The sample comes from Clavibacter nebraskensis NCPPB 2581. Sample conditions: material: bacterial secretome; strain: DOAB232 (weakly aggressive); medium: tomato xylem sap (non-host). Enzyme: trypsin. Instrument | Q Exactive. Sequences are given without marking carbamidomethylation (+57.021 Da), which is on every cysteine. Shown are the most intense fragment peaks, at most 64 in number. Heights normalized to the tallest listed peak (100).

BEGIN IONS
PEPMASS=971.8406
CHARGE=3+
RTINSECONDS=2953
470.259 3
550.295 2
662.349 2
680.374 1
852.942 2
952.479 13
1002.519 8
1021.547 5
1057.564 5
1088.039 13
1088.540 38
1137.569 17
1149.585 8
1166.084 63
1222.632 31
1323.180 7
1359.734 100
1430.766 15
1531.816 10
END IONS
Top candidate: GLVAELGVGDVAQSEQFRPAAGVSAAQASK (prob. 90%)
Mass error: +0.3 ppm
Explained intensity: 44%
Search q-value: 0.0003
Source protein: LytR/CpsA/Psr regulator C-terminal domain-containing protein (CMN_02432, A0AAI8ZK11)
Position in protein: 149-178
Species: Clavibacter nebraskensis
Ions assigned: 1166.084 y24^2+ | 1222.632 y25^2+ | 1137.569 y23^2+ | 952.479 y19^2+ | 1088.039 y22^2+ | 1057.564 y12 | 470.259 b5 | 852.942 y17^2+ | 662.349 y7